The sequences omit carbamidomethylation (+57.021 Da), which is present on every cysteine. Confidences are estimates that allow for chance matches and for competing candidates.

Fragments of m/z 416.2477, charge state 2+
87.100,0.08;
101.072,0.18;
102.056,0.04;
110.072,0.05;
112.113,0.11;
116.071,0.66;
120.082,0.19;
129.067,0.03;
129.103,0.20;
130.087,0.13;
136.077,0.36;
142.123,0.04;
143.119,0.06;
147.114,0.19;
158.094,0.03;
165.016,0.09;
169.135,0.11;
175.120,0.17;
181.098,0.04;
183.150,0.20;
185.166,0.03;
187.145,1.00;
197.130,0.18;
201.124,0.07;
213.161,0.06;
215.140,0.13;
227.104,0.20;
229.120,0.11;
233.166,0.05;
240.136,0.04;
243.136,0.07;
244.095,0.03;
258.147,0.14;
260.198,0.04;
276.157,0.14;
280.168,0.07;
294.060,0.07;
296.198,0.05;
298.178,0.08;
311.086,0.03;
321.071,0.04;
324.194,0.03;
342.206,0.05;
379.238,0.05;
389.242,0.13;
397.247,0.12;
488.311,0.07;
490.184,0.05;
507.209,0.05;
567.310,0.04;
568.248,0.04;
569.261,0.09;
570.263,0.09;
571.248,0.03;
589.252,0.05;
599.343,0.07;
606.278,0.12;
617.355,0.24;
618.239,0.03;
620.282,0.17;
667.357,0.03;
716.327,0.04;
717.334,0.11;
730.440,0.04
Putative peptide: TIEVIEK [99%]
Monoisotopic mass: 830.4749 Da | Mass error: +7.1 ppm | Bond coverage: 6 of 6 | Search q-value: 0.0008 | Protein match: Prefoldin subunit 3 (732997, Q1HPR2) | Position in protein: 77-83 | Species: Bombyx mori | Measured neutral mass: 830.481 Da | Residues whose order the peaks leave open: none
Peak labels: 102.056 Imm-E | 129.103 y1-H2O | 130.087 y1-NH3 | 147.114 y1 | 187.145 a2 | 197.130 b2-H2O | 215.140 b2 | 258.147 y2-H2O | 276.157 y2 | 324.194 int. IEV-H2O | 342.206 int. IEV | 389.242 y3 | 488.311 y4 | 599.343 y5-H2O | 617.355 y5 | 730.440 y6

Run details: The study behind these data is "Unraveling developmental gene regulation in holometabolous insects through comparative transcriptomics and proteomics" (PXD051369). The specimen is from Bombyx mori. Experimental condition: material: whole animal; time: egg, freshly laid (white); stage: egg. Protein cleavage by trypsin. MS2 spectra: HCD, acquired on Orbitrap Exploris 480.